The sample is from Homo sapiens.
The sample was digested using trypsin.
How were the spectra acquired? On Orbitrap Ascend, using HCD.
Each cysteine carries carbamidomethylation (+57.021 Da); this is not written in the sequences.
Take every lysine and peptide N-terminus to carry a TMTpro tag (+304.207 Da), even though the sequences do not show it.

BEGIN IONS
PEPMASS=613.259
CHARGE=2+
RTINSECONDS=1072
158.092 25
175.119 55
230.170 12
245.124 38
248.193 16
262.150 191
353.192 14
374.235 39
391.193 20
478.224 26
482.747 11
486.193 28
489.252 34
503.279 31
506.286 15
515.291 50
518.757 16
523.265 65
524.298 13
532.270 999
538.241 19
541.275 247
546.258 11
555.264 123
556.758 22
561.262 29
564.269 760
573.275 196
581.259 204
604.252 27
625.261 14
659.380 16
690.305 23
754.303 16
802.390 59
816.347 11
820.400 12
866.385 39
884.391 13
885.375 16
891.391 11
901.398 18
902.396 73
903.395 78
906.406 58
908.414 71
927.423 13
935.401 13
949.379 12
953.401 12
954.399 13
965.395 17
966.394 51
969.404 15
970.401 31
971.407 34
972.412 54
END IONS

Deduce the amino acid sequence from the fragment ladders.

The precursor ion at m/z 613.259 carries charge 2+, so its neutral mass is 1224.503 Da.

With water plus a proton (19.018) as the starting point, the y ladder from the C-terminus reads:
y1 175.119: +156.101 = R
y2 262.150: +87.031 = S
y3 391.193: +129.043 = E
y4 478.224: +87.031 = S
y5 625.261: +147.037 = M(+15.99)
y6 754.303: +129.042 = E
End of the y ladder to MH+: 471.21 = S(+79.97) with the terminal +304.21

So the match is S(+79.97)EM(+15.99)SESR, and its mass works out to 1224.502 Da.

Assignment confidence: firm
Fragment ions:
ion	m/z
y1-NH3	158.092
y1	175.119
y2-NH3	245.124
y2	262.150
y3	391.193
y4	478.224
b2-H3PO4	503.279
y5-CH4SO	561.262
precursor-H3PO4 2+	564.269
precursor-CH4SO 2+	581.259
precursor-H2O 2+	604.252
y5	625.261
y6-CH4SO	690.305
y6	754.303
b5-H3PO4	866.385